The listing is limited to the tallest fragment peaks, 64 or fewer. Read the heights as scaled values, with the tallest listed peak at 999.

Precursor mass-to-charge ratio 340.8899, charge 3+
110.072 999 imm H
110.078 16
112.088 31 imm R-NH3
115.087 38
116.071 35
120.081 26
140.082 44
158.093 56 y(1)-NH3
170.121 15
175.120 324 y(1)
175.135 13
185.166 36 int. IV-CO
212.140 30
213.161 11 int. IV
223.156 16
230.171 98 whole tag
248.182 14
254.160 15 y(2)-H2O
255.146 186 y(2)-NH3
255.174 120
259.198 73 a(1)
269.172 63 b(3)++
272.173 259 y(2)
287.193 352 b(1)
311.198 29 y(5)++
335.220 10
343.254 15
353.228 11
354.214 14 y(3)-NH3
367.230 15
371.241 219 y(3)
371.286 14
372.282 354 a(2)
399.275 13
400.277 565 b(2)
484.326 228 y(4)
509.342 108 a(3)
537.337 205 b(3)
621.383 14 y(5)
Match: [TMT6plex]-GLHIVPR
Chance of being right: 99%
Alternative assignments: none
PTMs: a TMT 6/10/11-plex tag on the N-terminus
Molecular formula: C44[13C]4H82N13[15N]O10
Calculated mass: 1019.6443 Da
Precursor error: +3.5 ppm
Explained intensity: 90%
Cleavages seen: 6 of 6
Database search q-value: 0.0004
From protein: Chitinase domain-containing protein 1 (CHID1, Q9BWS9)
Taxon: Homo sapiens
Neutral mass: 1019.648 Da
Order taken from the database: none

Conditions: In terms of species, the sample is from Homo sapiens. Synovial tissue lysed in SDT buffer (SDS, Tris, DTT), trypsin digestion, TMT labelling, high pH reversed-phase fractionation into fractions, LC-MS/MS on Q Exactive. Sample details: run type: fraction series; material: synovial tissue; mixed groups: rheumatoid arthritis pools and osteoarthritis pools; extract: high pH reversed-phase peptide fraction. Proteolytic enzyme: trypsin. The measurements used Q Exactive as the mass spectrometer and HCD for fragmentation.